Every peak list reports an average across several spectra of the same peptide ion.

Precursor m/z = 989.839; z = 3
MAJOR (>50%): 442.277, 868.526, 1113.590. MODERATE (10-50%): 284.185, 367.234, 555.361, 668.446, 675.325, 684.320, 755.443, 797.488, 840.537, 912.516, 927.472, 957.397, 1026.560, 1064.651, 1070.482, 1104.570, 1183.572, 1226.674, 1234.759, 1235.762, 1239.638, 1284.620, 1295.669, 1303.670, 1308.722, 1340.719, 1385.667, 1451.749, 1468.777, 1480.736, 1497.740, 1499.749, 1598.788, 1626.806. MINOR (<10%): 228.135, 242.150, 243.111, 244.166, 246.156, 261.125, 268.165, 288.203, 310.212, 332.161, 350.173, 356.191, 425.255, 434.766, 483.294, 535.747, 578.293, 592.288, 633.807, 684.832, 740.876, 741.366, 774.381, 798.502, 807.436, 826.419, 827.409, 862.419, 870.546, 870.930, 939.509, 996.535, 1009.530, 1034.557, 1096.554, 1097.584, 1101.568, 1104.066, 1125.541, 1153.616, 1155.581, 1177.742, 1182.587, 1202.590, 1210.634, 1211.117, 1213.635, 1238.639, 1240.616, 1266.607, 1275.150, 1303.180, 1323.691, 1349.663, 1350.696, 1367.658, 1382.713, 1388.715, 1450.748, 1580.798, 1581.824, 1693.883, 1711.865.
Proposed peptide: AGNDAN(deam)RQELLTTLQN(deam)LSNDELLPVAR
Conf.: moderate
Other contenders: AGN(deam)DANRQELLTTLQN(deam)LSNDELLPVAR (very weak)
Organism: Escherichia coli
Identified fragments, taking the likeliest candidate:
242.150 int(LQ)
243.111 b3
246.156 y2
268.165 int(PVA)
310.212 int(LPV)
425.255 y4-NH3
442.277 y4
535.747 b10^2+
555.361 y5
592.288 b11^2+
633.807 b12-H2O^2+
668.446 y6
740.876 b14-H2O^2+
741.366 b14-NH3^2+
797.488 y7
798.502 y7 M+1
862.419 b16-H2O^2+
912.516 y8
957.397 b9
1009.530 y9-NH3
1026.560 y9
1070.482 b10
1096.554 y10-NH3
1113.590 y10
1155.581 a11
1183.572 b11
1226.674 y11
1266.607 b12-H2O
1284.620 b12
1323.691 y12-H2O
1367.658 b13-H2O
1385.667 b13
1451.749 y13-H2O
1480.736 b14-H2O
1626.806 b15

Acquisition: Material from Escherichia coli was analysed. Fragment ions were generated by HCD.